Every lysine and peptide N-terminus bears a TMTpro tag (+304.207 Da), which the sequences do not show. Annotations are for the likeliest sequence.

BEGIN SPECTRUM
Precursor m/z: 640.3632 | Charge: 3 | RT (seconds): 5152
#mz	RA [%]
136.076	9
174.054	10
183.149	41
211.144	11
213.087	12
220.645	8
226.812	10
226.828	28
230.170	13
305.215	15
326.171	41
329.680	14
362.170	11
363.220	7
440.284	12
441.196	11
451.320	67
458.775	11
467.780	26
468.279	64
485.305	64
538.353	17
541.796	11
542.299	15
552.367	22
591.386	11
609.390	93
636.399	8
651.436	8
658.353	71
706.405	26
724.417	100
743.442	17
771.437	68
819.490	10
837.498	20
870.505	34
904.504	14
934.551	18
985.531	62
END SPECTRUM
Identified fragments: 136.08 -> imm Y, 183.15 -> internal-PL-CO, 211.14 -> internal-PL, 213.09 -> internal-DP, 305.22 -> tag ion, 326.17 -> internal-DPL, 440.28 -> a1, 441.20 -> internal-DPLD, 451.32 -> y1, 458.78 -> y6-H2O(2+), 467.78 -> y6(2+), 468.28 -> b1, 552.37 -> y2, 609.39 -> y3, 658.35 -> b2, 706.41 -> y4-H2O, 724.42 -> y4, 743.44 -> a3, 771.44 -> b3, 819.49 -> y5-H2O, 837.50 -> y5, 870.51 -> b4, 934.55 -> y6, 985.53 -> b5
Shortlist:
1. YW[+3.9949]LVDPLDGTK | 0.90
PTMs: oxidation to kynurenine on W2
Molecular formula: C77[13C]14H141N15[15N]4O25
Calculated mass: 1918.0697 Da
Explained intensity: 78%
Bond coverage: 10 of 10
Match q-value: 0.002
Residues whose order the peaks leave open: none

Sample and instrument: Peptides were generated by digestion with trypsin. Data acquired on Orbitrap Fusion Lumos.